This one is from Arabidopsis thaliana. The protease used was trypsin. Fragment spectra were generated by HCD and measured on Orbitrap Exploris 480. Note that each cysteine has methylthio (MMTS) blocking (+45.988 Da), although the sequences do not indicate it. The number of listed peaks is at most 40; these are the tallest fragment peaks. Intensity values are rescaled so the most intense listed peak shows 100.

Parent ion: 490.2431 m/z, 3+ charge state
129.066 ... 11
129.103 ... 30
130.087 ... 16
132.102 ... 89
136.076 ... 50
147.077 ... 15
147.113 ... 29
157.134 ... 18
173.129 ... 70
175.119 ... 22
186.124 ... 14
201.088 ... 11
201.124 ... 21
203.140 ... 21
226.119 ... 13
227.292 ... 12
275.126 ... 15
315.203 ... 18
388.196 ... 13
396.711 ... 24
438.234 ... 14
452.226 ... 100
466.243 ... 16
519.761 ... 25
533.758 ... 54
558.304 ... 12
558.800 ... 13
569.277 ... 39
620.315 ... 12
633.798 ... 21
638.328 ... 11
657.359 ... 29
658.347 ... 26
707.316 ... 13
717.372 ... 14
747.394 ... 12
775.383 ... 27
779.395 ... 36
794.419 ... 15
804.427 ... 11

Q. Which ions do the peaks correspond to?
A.
132.10	y1
136.08	imm Y
173.13	internal-SL-CO
201.09	internal-AE
201.12	internal-SL
203.14	y2
388.20	b8++
452.23	b9++
466.24	internal-SLHQ
533.76	b10++
569.28	b11++
620.32	y11++
633.80	b12++
638.33	b7
747.39	a8
775.38	b8

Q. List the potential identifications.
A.
#1 SAAHASLHQYAEAL | 0.99